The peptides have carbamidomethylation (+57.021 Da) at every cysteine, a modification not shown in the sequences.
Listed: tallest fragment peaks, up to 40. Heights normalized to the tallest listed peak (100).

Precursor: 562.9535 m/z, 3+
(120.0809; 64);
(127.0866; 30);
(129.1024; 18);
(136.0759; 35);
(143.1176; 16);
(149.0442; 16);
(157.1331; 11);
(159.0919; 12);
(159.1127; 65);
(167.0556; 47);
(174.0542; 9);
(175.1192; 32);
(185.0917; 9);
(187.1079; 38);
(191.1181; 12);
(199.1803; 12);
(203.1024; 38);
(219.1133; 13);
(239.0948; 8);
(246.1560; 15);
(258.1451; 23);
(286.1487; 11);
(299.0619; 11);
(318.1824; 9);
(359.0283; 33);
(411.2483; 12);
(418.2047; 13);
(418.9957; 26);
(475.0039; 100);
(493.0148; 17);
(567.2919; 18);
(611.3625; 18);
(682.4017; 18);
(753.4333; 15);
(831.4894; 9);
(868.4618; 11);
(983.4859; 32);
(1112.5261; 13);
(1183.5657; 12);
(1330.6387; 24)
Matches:
  SVAVFAEDDAASLHVR 99%
Elemental formula: C73H115N21O25; Explained intensity: 44%; Bond coverage: 12 of 15; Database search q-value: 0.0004; Measured neutral mass: 1685.839 Da
Fragment annotation: 120.0809 [immonium F]; 159.1127 [a2]; 175.1192 [y1]; 187.1079 [b2]; 191.1181 [int. FA-CO]; 219.1133 [int. FA]; 258.1451 [b3]; 318.1824 [int. AVF]; 411.2483 [y3]; 611.3625 [y5]; 682.4017 [y6]; 753.4333 [y7]; 868.4618 [y8]; 983.4859 [y9]; 1112.5261 [y10]; 1183.5657 [y11]; 1330.6387 [y12]

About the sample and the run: Organism of origin: Pseudomonas aeruginosa BWHPSA046. Experimental condition: strain: PAO1; material: total cell lysate; extract: streptavidin enrichment of desthiobiotin-clicked proteins. Digestion was done with trypsin. What were the spectra measured on? Q Exactive Plus. The peak lists were processed by MaxQuant, which moves fragments of known charge to their 1+ m/z.